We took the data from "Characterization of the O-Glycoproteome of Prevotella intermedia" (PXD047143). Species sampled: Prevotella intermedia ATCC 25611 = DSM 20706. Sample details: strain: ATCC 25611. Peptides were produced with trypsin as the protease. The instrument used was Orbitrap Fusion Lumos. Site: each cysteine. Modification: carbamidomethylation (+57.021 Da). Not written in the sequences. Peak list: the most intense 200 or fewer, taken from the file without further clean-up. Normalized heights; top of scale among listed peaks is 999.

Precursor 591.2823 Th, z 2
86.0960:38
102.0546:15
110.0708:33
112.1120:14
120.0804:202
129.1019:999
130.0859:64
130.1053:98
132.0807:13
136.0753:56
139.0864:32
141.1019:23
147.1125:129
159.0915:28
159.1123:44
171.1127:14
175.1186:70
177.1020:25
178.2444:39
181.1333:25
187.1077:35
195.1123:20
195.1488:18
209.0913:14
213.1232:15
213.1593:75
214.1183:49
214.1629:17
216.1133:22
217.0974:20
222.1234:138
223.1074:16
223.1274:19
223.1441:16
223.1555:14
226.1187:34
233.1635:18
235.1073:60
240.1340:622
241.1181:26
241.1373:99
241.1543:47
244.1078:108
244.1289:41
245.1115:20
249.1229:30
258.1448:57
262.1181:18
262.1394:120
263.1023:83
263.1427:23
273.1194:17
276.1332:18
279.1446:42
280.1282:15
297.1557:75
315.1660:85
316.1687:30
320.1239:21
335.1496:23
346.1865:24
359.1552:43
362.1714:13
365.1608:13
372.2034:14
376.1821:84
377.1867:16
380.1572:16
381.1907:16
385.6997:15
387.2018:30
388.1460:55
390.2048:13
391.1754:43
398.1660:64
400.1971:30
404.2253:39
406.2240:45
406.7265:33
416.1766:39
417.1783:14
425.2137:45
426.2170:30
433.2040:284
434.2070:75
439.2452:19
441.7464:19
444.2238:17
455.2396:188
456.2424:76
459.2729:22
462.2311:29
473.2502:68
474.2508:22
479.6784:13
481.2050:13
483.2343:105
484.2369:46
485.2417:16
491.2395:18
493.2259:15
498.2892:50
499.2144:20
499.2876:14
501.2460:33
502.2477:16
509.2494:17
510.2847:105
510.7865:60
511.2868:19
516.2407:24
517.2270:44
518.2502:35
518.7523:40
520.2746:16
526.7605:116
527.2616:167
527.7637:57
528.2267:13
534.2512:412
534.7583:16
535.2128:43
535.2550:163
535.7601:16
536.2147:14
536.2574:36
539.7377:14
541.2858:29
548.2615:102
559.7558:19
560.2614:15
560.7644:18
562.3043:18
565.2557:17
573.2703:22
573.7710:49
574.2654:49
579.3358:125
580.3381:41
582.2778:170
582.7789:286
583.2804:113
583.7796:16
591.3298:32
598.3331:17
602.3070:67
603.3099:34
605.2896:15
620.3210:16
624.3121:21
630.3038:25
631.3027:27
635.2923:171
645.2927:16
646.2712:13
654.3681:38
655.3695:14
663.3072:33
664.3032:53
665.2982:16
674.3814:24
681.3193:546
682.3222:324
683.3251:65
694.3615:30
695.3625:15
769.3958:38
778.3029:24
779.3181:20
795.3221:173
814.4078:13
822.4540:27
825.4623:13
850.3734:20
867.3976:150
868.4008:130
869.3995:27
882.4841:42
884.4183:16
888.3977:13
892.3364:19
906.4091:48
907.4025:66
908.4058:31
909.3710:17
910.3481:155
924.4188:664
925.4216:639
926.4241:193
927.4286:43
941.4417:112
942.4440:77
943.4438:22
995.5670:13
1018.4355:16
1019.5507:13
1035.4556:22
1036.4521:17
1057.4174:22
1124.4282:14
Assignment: EKGWFTGNDK
Confidence: 99%
Mods: none
Monoisotopic mass: 1180.5513 Da
Error: -1.0 ppm
Matched intensity: 60%
Bonds covered: 9 of 9
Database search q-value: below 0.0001
Neutral mass: 1180.550 Da
Order not shown by the fragments: none
Peak identities: a1 102.0546, immonium F 120.0804, y1-H2O 129.1019, y1-NH3 130.0859, y1-H2O 13C 130.1053, y1 147.1125, immonium W 159.0915, int. GW-CO 216.1133, b2-H2O 240.1340, b2-NH3 241.1181, b2-H2O 13C 241.1373, int. GW 244.1078, y2-H2O 244.1289, int. GW 13C 245.1115, int. FT 249.1229, b2 258.1448, y2 262.1394, y2 13C 263.1427, int. TGN 273.1194, b3-H2O 297.1557, b3 315.1660, b3 13C 316.1687, y3-NH3 359.1552, int. KGW 372.2034, y3 376.1821, y3 13C 377.1867, int. TGND 388.1460, int. GWF 391.1754, y4-NH3 416.1766, y4-NH3 13C 417.1783, y4 433.2040, y4 13C 434.2070, a4 473.2502, a4 13C 474.2508, b4-H2O 483.2343, b4-H2O 13C 484.2369, b4-H2O 13C2 485.2417, b4 501.2460, b4 13C 502.2477, y5-H2O 516.2407, y5-NH3 517.2270, y9-NH3²⁺ 518.2502, y9-NH3²⁺ 13C 518.7523, y9²⁺ 526.7605, y5 534.2512, y5 13C 535.2550, y5 13C2 536.2574, parent-H2O²⁺ 582.2778, b5-H2O 630.3038, y6-H2O 663.3072, y6 681.3193, y6 13C 682.3222, y6 13C2 683.3251, y7-NH3 850.3734, y7 867.3976, y7 13C 868.4008, y7 13C2 869.3995, y8-H2O 906.4091, y8 924.4188, y8 13C 925.4216, y8 13C2 926.4241, y8 13C3 927.4286, b9 1035.4556, b9 13C 1036.4521